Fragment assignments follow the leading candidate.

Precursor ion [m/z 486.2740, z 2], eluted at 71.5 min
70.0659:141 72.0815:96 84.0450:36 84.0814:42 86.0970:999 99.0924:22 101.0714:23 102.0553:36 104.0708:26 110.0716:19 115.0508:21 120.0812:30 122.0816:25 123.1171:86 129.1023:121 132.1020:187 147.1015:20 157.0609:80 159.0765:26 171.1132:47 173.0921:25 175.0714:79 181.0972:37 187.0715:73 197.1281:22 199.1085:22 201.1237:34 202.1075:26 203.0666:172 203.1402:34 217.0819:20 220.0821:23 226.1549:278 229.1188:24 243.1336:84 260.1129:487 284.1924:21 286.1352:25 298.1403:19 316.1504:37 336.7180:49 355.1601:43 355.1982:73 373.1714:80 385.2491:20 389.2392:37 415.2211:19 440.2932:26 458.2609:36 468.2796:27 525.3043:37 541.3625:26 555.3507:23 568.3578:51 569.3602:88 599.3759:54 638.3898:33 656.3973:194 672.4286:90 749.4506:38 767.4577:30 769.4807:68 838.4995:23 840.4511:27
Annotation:
70.0659  P immonium
84.0450  E-H2O immonium
84.0814  K-NH3 immonium
86.0970  L/I immonium
102.0553  E immonium
132.1020  y1+
171.1132  int(LG)
175.0714  a2+
201.1237  int(DL-CO)
203.0666  b2+
226.1549  int(PK)
229.1188  int(DL)
243.1336  y2-H2O+
298.1403  b3-H2O+
316.1504  b3+
355.1601  b4-H2O+
355.1982  int(PKE)
373.1714  b4+
389.2392  y3+
468.2796  y4-H2O+
599.3759  y5+
638.3898  y6-H2O+
656.3973  y6+
769.4807  y7+
840.4511  b8+
Proposed sequence: SDLGLPKEL
Chance of being right: 99%
Competing matches: none
Elemental formula: C43H74N10O15 | Calculated monoisotopic mass: 970.5335 Da | Precursor mass error: -0.1 ppm | Matched intensity: 59% | Source protein: Protein BTG3 (BTG3, Q14201) | Protein positions: 84-92 | Organism: Homo sapiens | Precursor neutral mass: 970.533 Da | Residues whose order the peaks leave open: S1-D2, L5-P6, K7-E8

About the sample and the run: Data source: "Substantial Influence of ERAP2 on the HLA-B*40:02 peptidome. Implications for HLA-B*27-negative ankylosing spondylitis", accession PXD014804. The sample material stems from Homo sapiens. Measurement was carried out with no protease digestion. Fragmentation was carried out by HCD, with Q Exactive as the instrument.